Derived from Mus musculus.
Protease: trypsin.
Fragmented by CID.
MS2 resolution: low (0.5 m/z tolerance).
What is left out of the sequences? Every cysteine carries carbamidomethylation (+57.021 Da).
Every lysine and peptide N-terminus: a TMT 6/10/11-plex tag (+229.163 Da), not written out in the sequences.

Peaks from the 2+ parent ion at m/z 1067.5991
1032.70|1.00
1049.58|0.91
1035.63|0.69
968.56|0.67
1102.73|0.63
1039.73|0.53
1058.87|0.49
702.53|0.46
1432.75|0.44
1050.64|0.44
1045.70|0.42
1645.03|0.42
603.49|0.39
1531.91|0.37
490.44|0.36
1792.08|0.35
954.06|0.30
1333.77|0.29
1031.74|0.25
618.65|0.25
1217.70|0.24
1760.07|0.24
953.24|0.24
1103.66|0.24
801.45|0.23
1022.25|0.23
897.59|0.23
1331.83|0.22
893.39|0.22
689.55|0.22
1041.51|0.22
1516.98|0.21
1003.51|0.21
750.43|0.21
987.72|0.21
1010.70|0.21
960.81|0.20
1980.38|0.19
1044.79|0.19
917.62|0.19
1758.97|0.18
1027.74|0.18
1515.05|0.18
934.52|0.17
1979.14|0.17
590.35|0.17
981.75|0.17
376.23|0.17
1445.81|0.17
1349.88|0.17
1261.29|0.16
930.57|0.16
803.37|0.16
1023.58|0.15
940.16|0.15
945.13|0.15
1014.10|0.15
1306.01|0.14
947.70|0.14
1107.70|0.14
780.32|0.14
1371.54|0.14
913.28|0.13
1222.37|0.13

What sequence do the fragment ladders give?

Precursor m/z 1067.5991 at 2+ works out to 2133.184 Da neutral mass.

y ladder from the C-terminus, baseline water + proton = 19.018:
y(n) 603.49: +584.47 = an unassigned stretch
y(n) 702.53: +99.04 = V
y(n) 930.57: +228.04 = possibly D + L/I, or E + V, or M + P, or N + N (order not shown)
y(n) 1031.74: +101.17 = T
y(n) 1102.73: +70.99 = A
y(n) 1217.70: +114.97 = D
y(n) 1331.83: +114.13 = N
y(n) 1445.81: +113.98 = N
y(n) 1516.98: +71.17 = A
y(n) 1792.08: +275.10 = possibly C(+57.02) + D, or F + Q, or M(+15.99) + Q (order not shown)
Subtracting the last y ion from MH+: 342.11 = L/I with the terminal +229.16

b-ion ladder, read starting at the N-terminus, from a single proton (1.007):
b(n) 618.65: +617.64 = an unassigned stretch
b(n) 689.55: +70.90 = A
b(n) 917.62: +228.07 = possibly D + L/I, or E + V, or M + P, or N + N (order not shown)
b(n) 1032.70: +115.08 = D
b(n) 1333.77: +301.07 = possibly D + W (order not shown)
b(n) 1432.75: +98.98 = V
b(n) 1531.91: +99.16 = V
b(n) 1758.97: +227.06 = possibly A + R, or L/I + N, or Q + V (order not shown)
Step from the final b ion to the whole peptide (MH+ - H2O): 357.21 = K(+229.16)

Between the cleavages of b 1333.77 and y 930.57, by the precursor mass: 129.14 = E

Sequence with mass gaps: L[275.10]ANNDATEVV[227.06]K. Leu and Ile weigh the same, so both are written L.

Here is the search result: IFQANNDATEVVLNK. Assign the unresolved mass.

Gap 275.10 -> FQ (275.127)
Gap 227.06 -> LN (227.127)
Peptide mass: 2133.184 Da (calculated).

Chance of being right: 99%
Annotated peaks:
490.44	y2+ or b2+
590.35	a3+
603.49	y3+
618.65	b3+
689.55	b4+
702.53	y4+
917.62	b6+
930.57	y6+
1031.74	y7+
1032.70	b7+
1058.87	precursor-H2O++
1102.73	y8+
1217.70	y9+
1331.83	y10+
1333.77	b10+
1432.75	b11+
1445.81	y11+
1516.98	y12+
1531.91	b12+
1645.03	y13+ or b13+
1758.97	b14+
1760.07	b14+ M+1
1792.08	y14+